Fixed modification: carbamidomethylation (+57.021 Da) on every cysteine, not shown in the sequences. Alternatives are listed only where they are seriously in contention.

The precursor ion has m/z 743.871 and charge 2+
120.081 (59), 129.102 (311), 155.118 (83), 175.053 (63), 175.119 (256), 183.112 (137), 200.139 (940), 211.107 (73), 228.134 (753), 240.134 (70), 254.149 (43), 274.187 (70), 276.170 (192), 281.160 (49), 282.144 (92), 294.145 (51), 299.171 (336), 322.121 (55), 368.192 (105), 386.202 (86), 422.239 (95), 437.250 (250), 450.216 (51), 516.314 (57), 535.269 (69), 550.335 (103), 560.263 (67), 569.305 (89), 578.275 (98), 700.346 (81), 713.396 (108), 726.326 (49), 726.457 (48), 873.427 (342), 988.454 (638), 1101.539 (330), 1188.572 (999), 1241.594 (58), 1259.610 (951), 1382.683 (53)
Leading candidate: NLASLDCYIYVR
Confidence: 0.99
Elemental formula: C66H103N17O20S; Theoretical neutral mass: 1485.7286 Da; Share of listed intensity explained: 78%; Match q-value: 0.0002; Source protein: Zinc finger protein 77 (ZNF77, Q15935); Protein positions: 39-50; Measured neutral mass: 1485.727 Da; Residues whose order the peaks leave open: N1-L2
Peak assignments: 175.119 [y_1], 200.139 [a_2], 211.107 [b_2-NH3], 228.134 [b_2], 274.187 [y_2], 281.160 [b_3-H2O], 282.144 [b_3-NH3], 299.171 [b_3], 368.192 [b_4-H2O], 386.202 [b_4], 437.250 [y_3], 550.335 [y_4], 713.396 [y_5], 873.427 [y_6], 988.454 [y_7], 1101.539 [y_8], 1188.572 [y_9], 1241.594 [y_10-H2O], 1259.610 [y_10]

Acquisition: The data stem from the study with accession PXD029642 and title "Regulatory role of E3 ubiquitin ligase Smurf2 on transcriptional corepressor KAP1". In terms of species, the sample is from Homo sapiens. Recorded for this sample: strain: HEK293T; material: cells; genotype: FLAG-KAP1 overexpression. Digestion protease: trypsin. Instrument: Q Exactive (fragmentation by HCD).